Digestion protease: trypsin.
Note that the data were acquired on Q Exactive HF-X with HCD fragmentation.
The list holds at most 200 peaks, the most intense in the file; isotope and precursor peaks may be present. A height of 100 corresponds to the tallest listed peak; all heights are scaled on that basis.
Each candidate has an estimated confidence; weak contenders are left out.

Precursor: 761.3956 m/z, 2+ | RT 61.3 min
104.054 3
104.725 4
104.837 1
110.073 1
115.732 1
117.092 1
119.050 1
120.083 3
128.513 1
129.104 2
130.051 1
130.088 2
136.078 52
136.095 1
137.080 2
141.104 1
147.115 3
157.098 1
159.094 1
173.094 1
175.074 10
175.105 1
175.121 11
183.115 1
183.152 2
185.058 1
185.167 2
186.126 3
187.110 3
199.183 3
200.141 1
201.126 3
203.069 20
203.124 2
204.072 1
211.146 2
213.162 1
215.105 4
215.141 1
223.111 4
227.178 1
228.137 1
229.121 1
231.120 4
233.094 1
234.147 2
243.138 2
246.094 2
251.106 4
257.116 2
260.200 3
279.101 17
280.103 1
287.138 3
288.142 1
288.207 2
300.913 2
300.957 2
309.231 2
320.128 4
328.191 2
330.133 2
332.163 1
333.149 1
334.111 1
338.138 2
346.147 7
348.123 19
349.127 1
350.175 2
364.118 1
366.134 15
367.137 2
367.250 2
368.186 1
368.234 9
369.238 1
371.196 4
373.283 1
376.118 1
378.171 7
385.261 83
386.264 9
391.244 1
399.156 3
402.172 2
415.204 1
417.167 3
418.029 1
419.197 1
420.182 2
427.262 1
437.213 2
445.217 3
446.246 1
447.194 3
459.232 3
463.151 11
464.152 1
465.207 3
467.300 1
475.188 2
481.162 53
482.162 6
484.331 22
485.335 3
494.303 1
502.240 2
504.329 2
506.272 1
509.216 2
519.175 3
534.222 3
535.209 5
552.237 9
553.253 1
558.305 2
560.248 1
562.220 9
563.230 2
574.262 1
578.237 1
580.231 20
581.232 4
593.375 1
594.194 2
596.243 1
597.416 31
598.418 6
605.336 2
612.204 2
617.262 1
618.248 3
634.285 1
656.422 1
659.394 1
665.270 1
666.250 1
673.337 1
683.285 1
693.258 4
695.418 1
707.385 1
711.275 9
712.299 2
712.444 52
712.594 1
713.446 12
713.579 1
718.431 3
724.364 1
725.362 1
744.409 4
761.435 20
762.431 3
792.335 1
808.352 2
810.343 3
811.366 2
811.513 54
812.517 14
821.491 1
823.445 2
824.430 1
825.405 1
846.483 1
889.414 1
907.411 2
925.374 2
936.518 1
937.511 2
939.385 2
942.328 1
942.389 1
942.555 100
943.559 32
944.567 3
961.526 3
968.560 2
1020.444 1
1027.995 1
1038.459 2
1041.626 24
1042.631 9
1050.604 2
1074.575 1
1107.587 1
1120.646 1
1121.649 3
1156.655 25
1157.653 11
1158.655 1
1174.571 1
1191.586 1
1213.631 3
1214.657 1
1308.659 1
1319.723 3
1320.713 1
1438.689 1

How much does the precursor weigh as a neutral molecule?
Subtract 1.00728 from the m/z and multiply the result by 2: 1520.777 Da.

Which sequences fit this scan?
DSYDVMVDLVPIR, almost certain

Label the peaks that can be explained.
942.555 (y8); 385.261 (y3); 811.513 (y7); 481.162 (b4); 136.078 (immonium Y); 712.444 (y6); 943.559 (y8 isotope); 597.416 (y5); 1156.655 (y10); 1041.626 (y9); 484.331 (y4); 580.231 (b5); 203.069 (b2); 348.123 (b3-H2O); 279.101 (int YD); 366.134 (b3); 812.517 (y7 isotope); 713.446 (y6 isotope); 175.121 (y1); 463.151 (b4-H2O); 1157.653 (y10 isotope); 175.074 (a2); 1042.631 (y9 isotope); 386.264 (y3 isotope); 711.275 (b6); 552.237 (a5); 368.234 (y3-NH3); 562.220 (b5-H2O); 378.171 (int YDV); 346.147 (int DVM); 482.162 (b4 isotope); 598.418 (y5 isotope); 215.105 (int DV); 693.258 (b6-H2O); 581.232 (b5 isotope); 251.106 (int SY); 223.111 (int SY-CO); 231.120 (int VM); 104.054 (immonium M); 465.207 (int SYDV); 187.110 (int DV-CO); 201.126 (int DL-CO); 459.232 (int MVDL); 445.217 (int DVMV); 810.343 (b7); 485.335 (y4 isotope); 944.567 (y8 2nd isotope); 1319.723 (y11); 185.167 (int LV-CO); 137.080 (immonium Y isotope); 203.124 (int VM-CO); 1038.459 (b9); 338.138 (a3); 925.374 (b8); 328.191 (int VDL); 211.146 (int PI); 367.250 (y3-H2O); 509.216 (int YDVM); 288.207 (y2); 183.152 (int PI-CO); 367.137 (b3 isotope); 349.127 (b3-H2O isotope); 185.058 (b2-H2O); 213.162 (int LV); 280.103 (int YD isotope); 229.121 (int DL); 792.335 (b7-H2O); 1158.655 (y10 2nd isotope); 427.262 (int VDLV); 1020.444 (b9-H2O); 467.300 (y4-NH3); 369.238 (y3-NH3 isotope); 204.072 (b2 isotope); 695.418 (y6-NH3); 233.094 (int SY-H2O); 464.152 (b4-H2O isotope)